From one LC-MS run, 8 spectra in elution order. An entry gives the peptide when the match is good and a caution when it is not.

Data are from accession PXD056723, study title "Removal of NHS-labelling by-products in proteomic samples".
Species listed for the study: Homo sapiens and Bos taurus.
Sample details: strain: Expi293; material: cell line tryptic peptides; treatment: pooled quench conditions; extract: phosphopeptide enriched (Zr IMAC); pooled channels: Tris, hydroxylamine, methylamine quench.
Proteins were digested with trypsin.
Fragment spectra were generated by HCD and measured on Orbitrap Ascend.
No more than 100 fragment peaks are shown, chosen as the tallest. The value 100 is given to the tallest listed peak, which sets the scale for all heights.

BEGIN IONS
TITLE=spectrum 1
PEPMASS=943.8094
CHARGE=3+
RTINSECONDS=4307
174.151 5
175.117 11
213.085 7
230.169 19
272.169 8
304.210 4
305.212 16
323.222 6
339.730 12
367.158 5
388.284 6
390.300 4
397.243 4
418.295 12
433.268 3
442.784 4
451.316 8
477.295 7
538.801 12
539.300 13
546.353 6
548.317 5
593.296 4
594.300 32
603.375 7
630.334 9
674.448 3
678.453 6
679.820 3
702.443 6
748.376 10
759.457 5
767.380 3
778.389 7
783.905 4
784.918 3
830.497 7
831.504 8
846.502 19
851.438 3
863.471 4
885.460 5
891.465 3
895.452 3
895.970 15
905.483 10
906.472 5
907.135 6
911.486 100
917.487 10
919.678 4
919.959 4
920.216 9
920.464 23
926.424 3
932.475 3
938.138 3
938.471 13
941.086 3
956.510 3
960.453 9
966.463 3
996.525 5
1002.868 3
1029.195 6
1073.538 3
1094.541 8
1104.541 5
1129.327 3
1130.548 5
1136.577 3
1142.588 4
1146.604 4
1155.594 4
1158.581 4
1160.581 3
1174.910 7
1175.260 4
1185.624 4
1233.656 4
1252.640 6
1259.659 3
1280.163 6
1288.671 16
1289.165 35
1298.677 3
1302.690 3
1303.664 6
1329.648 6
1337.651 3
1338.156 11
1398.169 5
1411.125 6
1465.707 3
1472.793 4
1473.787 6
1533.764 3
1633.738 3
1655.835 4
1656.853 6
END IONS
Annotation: 305.212: whole tag, 539.300: y7^2 M+1, 339.730: y3^2, 418.295: b1, 538.801: y7^2, 175.117: y1, 630.334: y9-H3PO4^2, 830.497: b6, 603.375: b3, 702.443: b4, 546.353: b2, 678.453: y3, 1473.787: b13 M+1, 759.457: b5, 1472.793: b13, 397.243: y4^2, 390.300: a1, 304.210: y2^2, 1259.659: y9-H3PO4, 674.448: a4, 938.138: precursor-NH3^3
Proposed sequence: (tmtpro)-LQGVGALGQAASDNS(ph)GPEDAK(tmtpro)R
Conf.: 95%
Modified residues: a TMTpro tag on the N-terminus, phosphorylation on S15 and a TMTpro tag on K21; Matched intensity: 20%; Bond coverage: 12 of 21; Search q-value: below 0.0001; Measured neutral mass: 2828.406 Da; Order not fixed by the main ion series: L7-D13, N14-S15, G16-E18

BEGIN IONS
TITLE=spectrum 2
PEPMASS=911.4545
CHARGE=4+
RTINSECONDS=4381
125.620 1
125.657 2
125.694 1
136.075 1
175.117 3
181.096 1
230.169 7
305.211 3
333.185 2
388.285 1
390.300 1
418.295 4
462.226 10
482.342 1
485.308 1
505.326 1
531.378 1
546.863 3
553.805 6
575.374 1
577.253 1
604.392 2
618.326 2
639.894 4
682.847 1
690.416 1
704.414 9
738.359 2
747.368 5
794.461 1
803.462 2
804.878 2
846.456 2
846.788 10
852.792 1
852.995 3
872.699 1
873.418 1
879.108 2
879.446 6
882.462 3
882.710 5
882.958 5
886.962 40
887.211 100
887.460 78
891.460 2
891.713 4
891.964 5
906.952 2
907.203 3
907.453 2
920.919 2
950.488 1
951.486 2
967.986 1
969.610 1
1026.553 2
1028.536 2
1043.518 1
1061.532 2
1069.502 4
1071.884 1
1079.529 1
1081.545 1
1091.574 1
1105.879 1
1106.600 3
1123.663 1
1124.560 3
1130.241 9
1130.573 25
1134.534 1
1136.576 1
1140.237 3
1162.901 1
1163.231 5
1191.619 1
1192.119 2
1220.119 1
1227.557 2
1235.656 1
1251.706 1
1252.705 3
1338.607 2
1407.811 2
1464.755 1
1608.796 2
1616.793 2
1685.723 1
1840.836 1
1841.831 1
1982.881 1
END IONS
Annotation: 887.211: precursor-H3PO4^4 M+1, 887.460: precursor-H3PO4^4 M+2, 886.962: precursor-H3PO4^4, 462.226: y4, 704.414: b7^2, 553.805: y7^2, 747.368: y10^2, 418.295: b1, 1069.502: y16-H3PO4^2, 639.894: b6^2, 1106.600: y7, 175.117: y1, 852.995: b10^2, 907.203: precursor-NH3^4, 546.863: b4^2, 305.211: whole tag, 333.185: y3, 920.919: y13-H3PO4^2, 907.453: precursor-NH3^4 M+1, 804.878: y11^2, 1026.553: b13-H3PO4^2, 618.326: y8^2, 1407.811: b7, 906.952: precursor-H2O^4, 738.359: y10-H2O^2, 803.462: b9^2, 1841.831: y13-H3PO4 M+1, 531.378: b2, 577.253: y5, 136.075: immonium Y, 575.374: b5^2, 682.847: y9^2, 794.461: b9-H2O^2, 1840.836: y13-H3PO4, 1220.119: b16-H3PO4^2, 390.300: a1, 482.342: b3^2
Proposed sequence: (tmtpro)-LLK(tmtpro)EGEEPTVYS(ph)DEEEPK(tmtpro)DESAR
Conf.: 98%
Modified residues: a TMTpro tag on the N-terminus, a TMTpro tag on K3, phosphorylation on S12 and a TMTpro tag on K18; Matched intensity: 67%; Bond coverage: 18 of 22; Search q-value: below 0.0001; Species: Homo sapiens; Measured neutral mass: 3641.789 Da; Order not fixed by the main ion series: P8-T9, Y11-S12, P17-K18, S21-A22

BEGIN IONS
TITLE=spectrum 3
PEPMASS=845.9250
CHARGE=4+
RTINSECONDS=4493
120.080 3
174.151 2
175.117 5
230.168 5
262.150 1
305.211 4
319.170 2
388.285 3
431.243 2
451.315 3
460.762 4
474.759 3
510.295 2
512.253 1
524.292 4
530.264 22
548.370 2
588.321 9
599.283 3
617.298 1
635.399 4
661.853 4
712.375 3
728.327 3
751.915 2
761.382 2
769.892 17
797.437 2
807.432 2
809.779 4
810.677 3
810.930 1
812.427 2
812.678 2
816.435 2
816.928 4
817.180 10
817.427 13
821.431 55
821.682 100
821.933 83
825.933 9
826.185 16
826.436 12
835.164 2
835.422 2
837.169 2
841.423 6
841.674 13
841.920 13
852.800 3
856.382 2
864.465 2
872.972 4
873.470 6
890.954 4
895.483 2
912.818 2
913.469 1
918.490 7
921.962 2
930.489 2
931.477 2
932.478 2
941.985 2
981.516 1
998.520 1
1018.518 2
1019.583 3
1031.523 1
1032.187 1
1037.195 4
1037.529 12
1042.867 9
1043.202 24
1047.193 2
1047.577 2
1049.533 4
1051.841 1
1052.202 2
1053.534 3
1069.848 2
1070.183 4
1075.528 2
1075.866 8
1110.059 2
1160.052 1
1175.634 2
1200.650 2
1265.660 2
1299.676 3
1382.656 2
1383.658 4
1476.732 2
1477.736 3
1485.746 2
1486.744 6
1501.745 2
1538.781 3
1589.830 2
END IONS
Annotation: 821.682: precursor-H3PO4^4 M+1, 821.933: precursor-H3PO4^4 M+2, 821.431: precursor-H3PO4^4, 530.264: y5, 769.892: b12^2, 817.427: b13-H2O^2, 841.920: precursor-NH3^4 M+1, 841.674: precursor-NH3^4, 826.436: b13^2, 588.321: b9^2, 873.470: y13-H3PO4^2 M+1, 841.423: precursor-H2O^4, 175.117: y1, 524.292: b8^2, 661.853: b10^2, 890.954: b14^2, 809.779: b17^3, 305.211: whole tag, 872.972: y13-H3PO4^2, 728.327: y7-H3PO4, 474.759: b7^2, 712.375: b11^2, 1538.781: b12, 120.080: immonium F, 1019.583: a8, 599.283: y6-H3PO4, 816.435: y12-H3PO4^2, 1175.634: b9, 761.382: b12-NH3^2, 921.962: y13^2, 895.483: b19^3, 856.382: y8-H3PO4, 751.915: y11-H3PO4^2, 932.478: b15-H2O^2, 431.243: b6^2, 319.170: y3, 931.477: b7-NH3, 1047.577: b8, 512.253: y5-H2O, 262.150: y2
Proposed sequence: (tmtpro)-TRGGGQSVQFTDIETLK(tmtpro)QES(ph)PNGSR
Conf.: 85%
Runners-up: (tmtpro)-TRGGGQSVQFTDIET(ph)LK(tmtpro)QESPNGSR (15%)
Modified residues: a TMTpro tag on the N-terminus, a TMTpro tag on K17 and phosphorylation on S20; Matched intensity: 66%; Bond coverage: 15 of 24; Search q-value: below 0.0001; Species: Homo sapiens; Measured neutral mass: 3379.671 Da; Order not fixed by the main ion series: T1-Q6, T15-K17, Q18-E19, P21-N22

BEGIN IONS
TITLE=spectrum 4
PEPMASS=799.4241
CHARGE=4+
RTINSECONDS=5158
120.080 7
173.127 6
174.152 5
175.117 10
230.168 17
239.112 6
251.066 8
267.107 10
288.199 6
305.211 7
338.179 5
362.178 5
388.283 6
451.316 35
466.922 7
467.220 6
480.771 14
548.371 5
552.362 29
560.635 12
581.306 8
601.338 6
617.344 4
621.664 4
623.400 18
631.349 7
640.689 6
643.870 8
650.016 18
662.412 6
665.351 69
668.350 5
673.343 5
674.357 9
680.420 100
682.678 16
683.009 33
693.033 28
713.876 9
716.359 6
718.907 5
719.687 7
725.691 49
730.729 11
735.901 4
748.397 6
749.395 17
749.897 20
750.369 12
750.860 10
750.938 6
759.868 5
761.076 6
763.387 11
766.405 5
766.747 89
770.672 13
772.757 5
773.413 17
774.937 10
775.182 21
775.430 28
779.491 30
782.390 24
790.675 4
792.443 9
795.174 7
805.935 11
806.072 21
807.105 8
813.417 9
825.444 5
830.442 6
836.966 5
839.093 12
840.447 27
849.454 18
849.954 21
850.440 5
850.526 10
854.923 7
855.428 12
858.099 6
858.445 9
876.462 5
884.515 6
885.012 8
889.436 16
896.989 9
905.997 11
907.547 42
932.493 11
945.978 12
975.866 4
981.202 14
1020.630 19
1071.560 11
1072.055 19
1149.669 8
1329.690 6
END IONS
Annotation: 680.420: y4, 665.351: b10-H3PO4^2, 725.691: b17^3, 907.547: y7, 451.316: y1, 683.009: b16^3 M+1, 779.491: y5, 552.362: y2, 775.430: precursor-H3PO4^4 M+2, 782.390: b19^3, 775.182: precursor-H3PO4^4 M+1, 849.954: b14-H3PO4^2 M+1, 806.072: b20^3, 749.897: b12-H3PO4^2 M+1, 1020.630: y8, 623.400: y3, 849.454: b14-H3PO4^2, 749.395: b12-H3PO4^2, 682.678: b16^3, 889.436: b14-H2O^2, 480.771: b6^2, 945.978: b15-H2O^2, 855.428: b13^2 M+1, 839.093: b21^3, 805.935: b13-H3PO4^2, 905.997: b15-H3PO4^2, 763.387: b18^3, 774.937: precursor-H3PO4^4, 267.107: int(HE), 850.526: y6, 713.876: b11-H3PO4^2, 1149.669: y9, 581.306: b8^2, 885.012: y15^2 M+1, 643.870: y10^2, 795.174: precursor-NH3^4, 854.923: b13^2, 305.211: whole tag, 1329.690: b10-H3PO4, 662.412: y4-H2O, 239.112: int(HE-CO), 858.099: b22^3, 467.220: int(SIHE), 884.515: y15^2, 338.179: int(SIH)
Proposed sequence: (tmtpro)-SVRPTDSNVS(ph)PAISIHEIGAVGATK(tmtpro)
Conf.: 98%
Modified residues: a TMTpro tag on the N-terminus, phosphorylation on S10 and a TMTpro tag on K25; Matched intensity: 60%; Bond coverage: 14 of 24; Species: Homo sapiens; Measured neutral mass: 3193.667 Da; Order not fixed by the main ion series: S1-D6, S7-N8, V9-S10, P11-I13, S14-I15

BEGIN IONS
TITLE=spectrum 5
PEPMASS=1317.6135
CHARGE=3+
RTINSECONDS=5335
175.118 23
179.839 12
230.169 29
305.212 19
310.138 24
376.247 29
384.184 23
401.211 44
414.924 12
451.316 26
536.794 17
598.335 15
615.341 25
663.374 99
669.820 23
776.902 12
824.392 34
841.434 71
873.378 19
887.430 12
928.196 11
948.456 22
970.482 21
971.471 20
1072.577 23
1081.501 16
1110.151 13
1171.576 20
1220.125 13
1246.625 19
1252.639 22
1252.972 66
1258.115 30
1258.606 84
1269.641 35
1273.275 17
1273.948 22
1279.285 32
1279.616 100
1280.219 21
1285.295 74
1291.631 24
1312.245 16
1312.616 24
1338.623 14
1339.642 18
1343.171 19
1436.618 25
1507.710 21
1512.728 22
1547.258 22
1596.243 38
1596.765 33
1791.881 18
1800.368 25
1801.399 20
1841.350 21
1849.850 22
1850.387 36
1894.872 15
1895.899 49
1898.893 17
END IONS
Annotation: 663.374: b4-H3PO4, 1258.606: y24^2 M+1, 841.434: y7, 401.211: y3, 824.392: b13-H3PO4^2, 1258.115: y24^2, 376.247: b1, 615.341: y5, 1436.618: b10, 310.138: int(PPD), 175.118: y1, 669.820: b10-H3PO4^2, 384.184: y3-NH3, 970.482: y8, 1171.576: b21-H3PO4^2, 305.212: whole tag, 873.378: b13^2, 1081.501: y9-H2O
Proposed sequence: (tmtpro)-AFAS(ph)PRSS(ph)PAPPDLPTPGSAAGVQQEEPETIPER
Conf.: 70%
Runners-up: (tmtpro)-AFAS(ph)PRS(ph)SPAPPDLPTPGSAAGVQQEEPETIPER (15%)
Species: Homo sapiens; Measured neutral mass: 3949.819 Da

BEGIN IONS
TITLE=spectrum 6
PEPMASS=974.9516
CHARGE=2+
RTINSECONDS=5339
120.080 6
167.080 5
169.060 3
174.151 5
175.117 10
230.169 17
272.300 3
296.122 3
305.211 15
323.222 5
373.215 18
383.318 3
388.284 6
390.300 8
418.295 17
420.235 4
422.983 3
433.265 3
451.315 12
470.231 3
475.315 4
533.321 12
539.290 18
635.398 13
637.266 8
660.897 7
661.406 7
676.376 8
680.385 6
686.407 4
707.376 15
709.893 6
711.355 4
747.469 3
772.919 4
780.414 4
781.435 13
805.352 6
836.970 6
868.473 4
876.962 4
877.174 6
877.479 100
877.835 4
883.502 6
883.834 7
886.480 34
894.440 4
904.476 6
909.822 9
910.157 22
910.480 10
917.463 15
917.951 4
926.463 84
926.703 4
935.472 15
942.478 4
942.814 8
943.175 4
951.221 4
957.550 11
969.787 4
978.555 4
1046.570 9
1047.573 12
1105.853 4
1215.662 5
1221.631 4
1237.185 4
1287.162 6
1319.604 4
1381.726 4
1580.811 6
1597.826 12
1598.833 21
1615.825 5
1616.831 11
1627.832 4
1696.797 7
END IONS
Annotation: 539.290: y5-H3PO4, 373.215: y3, 418.295: b1, 305.211: whole tag, 707.376: y7-H3PO4, 781.435: b4, 533.321: b2, 175.117: y1, 1046.570: b7-H3PO4, 637.266: y5, 390.300: a1, 680.385: b3, 120.080: immonium F, 805.352: y7
Proposed sequence: (tmtpro)-IDFTPVS(ph)PAPS(ph)PTR
Conf.: 99%
Modified residues: a TMTpro tag on the N-terminus, phosphorylation on S7 and phosphorylation on S11; Matched intensity: 20%; Bond coverage: 8 of 13; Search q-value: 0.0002; Measured neutral mass: 1947.889 Da; Order not fixed by the main ion series: P5-S7, P8-A9, P10-S11, P12-T13

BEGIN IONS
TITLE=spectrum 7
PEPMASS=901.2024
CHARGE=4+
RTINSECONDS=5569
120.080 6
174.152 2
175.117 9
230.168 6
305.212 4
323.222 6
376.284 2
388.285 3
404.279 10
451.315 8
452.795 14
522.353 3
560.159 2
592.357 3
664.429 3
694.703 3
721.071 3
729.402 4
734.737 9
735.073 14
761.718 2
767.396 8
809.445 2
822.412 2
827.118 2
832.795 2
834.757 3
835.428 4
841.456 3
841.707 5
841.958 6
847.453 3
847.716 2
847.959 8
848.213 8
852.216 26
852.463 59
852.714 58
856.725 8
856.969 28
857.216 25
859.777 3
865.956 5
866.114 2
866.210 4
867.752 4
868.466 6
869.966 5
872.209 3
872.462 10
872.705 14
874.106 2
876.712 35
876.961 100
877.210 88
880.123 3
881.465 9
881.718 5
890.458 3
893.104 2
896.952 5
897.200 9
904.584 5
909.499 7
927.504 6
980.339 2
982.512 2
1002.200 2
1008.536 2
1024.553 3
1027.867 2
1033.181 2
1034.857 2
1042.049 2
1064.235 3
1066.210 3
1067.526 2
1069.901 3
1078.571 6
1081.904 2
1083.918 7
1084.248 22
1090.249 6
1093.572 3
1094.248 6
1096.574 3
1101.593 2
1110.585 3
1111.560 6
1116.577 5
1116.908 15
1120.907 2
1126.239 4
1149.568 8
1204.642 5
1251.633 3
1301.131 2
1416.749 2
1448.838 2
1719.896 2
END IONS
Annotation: 876.961: precursor-H3PO4^4 M+1, 877.210: precursor-H3PO4^4 M+2, 876.712: precursor-H3PO4^4, 452.795: y5^2, 404.279: b1, 897.200: precursor-NH3^4 M+1, 175.117: y1, 909.499: b6-H2O, 120.080: immonium F, 927.504: b6, 904.584: y5, 1204.642: b9-H3PO4, 896.952: precursor-NH3^4, 305.212: whole tag, 1024.553: b7, 592.357: b3, 376.284: a1
Proposed sequence: (tmtpro)-VTSFSTPPT(ph)PERNNRPAFFS(ph)PSLK(tmtpro)R
Conf.: 85%
Modified residues: a TMTpro tag on the N-terminus, phosphorylation on T9, phosphorylation on S20 and a TMTpro tag on K24; Matched intensity: 36%; Bond coverage: 6 of 24; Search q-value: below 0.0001; Measured neutral mass: 3600.780 Da; Order not fixed by the main ion series: T2-S3, F4-T6, P8-S20, P21-K24

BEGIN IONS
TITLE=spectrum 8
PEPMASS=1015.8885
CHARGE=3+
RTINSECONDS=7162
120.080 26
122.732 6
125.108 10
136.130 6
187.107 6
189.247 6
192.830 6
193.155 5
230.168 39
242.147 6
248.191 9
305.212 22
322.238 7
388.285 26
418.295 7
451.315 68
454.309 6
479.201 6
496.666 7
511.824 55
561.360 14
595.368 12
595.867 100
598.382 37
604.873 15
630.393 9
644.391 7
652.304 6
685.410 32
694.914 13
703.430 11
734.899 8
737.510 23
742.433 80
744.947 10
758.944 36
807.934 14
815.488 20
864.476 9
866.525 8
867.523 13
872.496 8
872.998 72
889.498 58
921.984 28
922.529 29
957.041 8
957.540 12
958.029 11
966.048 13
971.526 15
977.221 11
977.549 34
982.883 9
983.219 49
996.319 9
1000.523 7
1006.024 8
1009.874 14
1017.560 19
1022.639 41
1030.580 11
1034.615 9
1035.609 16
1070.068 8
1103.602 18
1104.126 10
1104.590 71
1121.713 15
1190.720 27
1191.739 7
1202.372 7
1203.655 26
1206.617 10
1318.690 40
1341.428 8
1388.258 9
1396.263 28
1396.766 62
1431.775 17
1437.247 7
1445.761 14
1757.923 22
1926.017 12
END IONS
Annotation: 595.867: b6-H3PO4^2, 742.433: y4, 872.998: b11-H3PO4^2, 1104.590: y7, 451.315: y1, 889.498: y5, 511.824: b4^2, 983.219: precursor-H3PO4^3, 1022.639: b4, 1318.690: y9, 598.382: y2, 758.944: b9-H3PO4^2, 685.410: y3, 922.529: b12-H3PO4^2, 921.984: b11^2, 1190.720: b6-H3PO4, 1203.655: y8, 120.080: immonium F, 737.510: b1, 305.212: whole tag, 1757.923: y13, 815.488: b10-H3PO4^2, 1017.560: y6, 1103.602: b15-H3PO4^2, 1431.775: y10, 1121.713: b5, 971.526: b12^2, 561.360: b5^2, 807.934: b9^2, 1009.874: precursor-H2O^3, 694.914: b8-H3PO4^2, 966.048: b13-H3PO4^2, 1926.017: y15-H3PO4, 864.476: b10^2, 1006.024: b13-H2O^2, 1070.068: b14-H2O^2, 734.899: b8-H2O^2, 644.391: b7-H3PO4^2, 1000.523: y6-NH3, 187.107: int(VS), 242.147: int(QI), 454.309: b3^2
Proposed sequence: (tmtpro)-K(tmtpro)LGDVS(ph)PTQIDVSQFGSFK(tmtpro)
Conf.: 99%
Modified residues: a TMTpro tag on the N-terminus, a TMTpro tag on K1, phosphorylation on S6 and a TMTpro tag on K19; Matched intensity: 69%; Bond coverage: 15 of 18; Species: Homo sapiens; Measured neutral mass: 3044.644 Da; Order not fixed by the main ion series: L2-G3, P7-Q9